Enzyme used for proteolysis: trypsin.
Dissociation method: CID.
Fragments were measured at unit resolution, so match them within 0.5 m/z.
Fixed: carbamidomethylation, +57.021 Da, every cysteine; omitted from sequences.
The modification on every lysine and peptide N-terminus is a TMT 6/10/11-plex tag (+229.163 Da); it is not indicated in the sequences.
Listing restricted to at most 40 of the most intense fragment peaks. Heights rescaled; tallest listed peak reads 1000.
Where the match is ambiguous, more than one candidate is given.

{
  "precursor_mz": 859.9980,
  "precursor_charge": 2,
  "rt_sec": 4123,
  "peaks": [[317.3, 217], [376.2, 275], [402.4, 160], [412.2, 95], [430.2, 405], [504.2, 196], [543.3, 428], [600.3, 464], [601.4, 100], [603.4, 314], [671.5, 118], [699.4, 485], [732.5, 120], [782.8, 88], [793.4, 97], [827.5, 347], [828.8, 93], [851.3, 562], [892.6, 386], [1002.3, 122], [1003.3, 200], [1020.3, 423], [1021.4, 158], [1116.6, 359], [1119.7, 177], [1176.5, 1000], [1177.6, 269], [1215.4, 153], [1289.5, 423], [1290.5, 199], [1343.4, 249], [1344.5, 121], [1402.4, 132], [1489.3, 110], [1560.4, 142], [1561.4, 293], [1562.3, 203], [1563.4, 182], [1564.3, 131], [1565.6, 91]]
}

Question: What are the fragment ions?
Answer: {"317.3": "b1", "376.2": "y1", "402.4": "a2", "412.2": "b2-18", "430.2": "b2", "504.2": "y2", "543.3": "b3", "600.3": "b4", "601.4": "b4+i", "603.4": "y3", "699.4": "b5", "732.5": "y4", "827.5": "b6", "851.3": "precursor-18(2+)", "892.6": "y5", "1020.3": "y6", "1021.4": "y6+i", "1116.6": "b8", "1119.7": "y7", "1176.5": "y8", "1177.6": "y8+i", "1215.4": "b9", "1289.5": "y9", "1290.5": "y9+i", "1343.4": "b10", "1344.5": "b10+i"}

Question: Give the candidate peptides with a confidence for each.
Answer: SILGVQCEVQK (0.99)

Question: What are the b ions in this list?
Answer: b1, b2, b3, b4, b5, b6, b8, b9 and b10.

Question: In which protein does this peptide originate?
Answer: Teneurin-4 (TENM4, Q6N022, Homo sapiens), residues 2518 to 2528; number of other genes with the same peptide: 1.